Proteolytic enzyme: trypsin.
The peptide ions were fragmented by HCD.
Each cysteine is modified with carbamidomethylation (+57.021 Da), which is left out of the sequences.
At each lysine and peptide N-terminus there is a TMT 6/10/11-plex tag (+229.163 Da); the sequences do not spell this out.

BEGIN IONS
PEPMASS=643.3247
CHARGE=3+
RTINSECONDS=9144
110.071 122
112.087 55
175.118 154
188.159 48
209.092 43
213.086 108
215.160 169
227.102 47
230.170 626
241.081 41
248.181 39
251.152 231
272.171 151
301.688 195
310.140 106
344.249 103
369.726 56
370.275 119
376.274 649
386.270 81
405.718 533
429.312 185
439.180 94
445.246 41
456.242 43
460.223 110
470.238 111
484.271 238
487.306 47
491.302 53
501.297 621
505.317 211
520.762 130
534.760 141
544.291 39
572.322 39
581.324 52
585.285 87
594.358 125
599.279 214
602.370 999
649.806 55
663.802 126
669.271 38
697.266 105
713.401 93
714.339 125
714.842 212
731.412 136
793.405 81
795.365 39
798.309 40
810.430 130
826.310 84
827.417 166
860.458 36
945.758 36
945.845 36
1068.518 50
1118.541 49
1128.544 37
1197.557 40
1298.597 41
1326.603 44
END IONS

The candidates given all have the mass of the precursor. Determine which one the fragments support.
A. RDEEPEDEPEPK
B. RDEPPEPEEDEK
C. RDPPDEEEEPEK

Pick C, RDPPDEEEEPEK. Matched b and y fragment ions: 9 for A, 6 for B and 20 for C.

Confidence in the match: 0.99
Ion assignments:
| m/z | ion |
|---|---|
| 602.370 | y3+ |
| 376.274 | y1+ |
| 230.170 | intact tag |
| 501.297 | b2+ |
| 405.718 | b5++ |
| 484.271 | b2-NH3+ |
| 251.152 | b2++ |
| 599.279 | b8++ |
| 714.842 | y10++ isotope |
| 505.317 | y2+ |
| 301.688 | y3++ |
| 534.760 | b7++ |
| 731.412 | y4+ |
| 810.430 | b5+ |
| 663.802 | b9++ |
| 714.339 | y10++ |
| 470.238 | b6++ |
| 213.086 | DP internal |
| 310.140 | DPP internal |
| 697.266 | PPDEEE internal |
| 439.180 | PPDE internal |
| 713.401 | y4-H2O+ |
| 793.405 | b5-NH3+ |
| 386.270 | b1+ |
| 112.087 | imm R-NH3 |
| 581.324 | b3-NH3+ |
| 1068.518 | b7+ |
| 1118.541 | y7+ |
| 227.102 | EP internal |
| 487.306 | y2-H2O+ |
| 1326.603 | b9+ |
| 209.092 | EP-H2O internal |
| 1298.597 | a9+ |
| 1197.557 | b8+ |
| 860.458 | y5+ |